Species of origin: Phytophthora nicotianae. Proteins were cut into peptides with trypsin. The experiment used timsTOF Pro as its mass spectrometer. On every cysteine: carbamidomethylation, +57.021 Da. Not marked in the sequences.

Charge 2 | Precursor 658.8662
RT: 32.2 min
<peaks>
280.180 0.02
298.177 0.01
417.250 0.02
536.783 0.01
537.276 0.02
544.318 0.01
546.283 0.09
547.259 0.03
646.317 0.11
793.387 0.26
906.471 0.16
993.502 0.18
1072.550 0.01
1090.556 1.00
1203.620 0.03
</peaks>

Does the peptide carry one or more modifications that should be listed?
No.

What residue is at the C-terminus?
The residue is arginine (R).

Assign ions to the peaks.
| m/z | ion |
|---|---|
| 646.317 | y_5 |
| 793.387 | y_6 +F |
| 906.471 | y_7 +L |
| 993.502 | y_8 +S |
| 1090.556 | y_9 +P |
| 1072.550 | y_9-H2O |
| 298.177 | IPS internal |
| 544.318 | PSLFV internal |

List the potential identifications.
LIPSLFVENER, probability 99%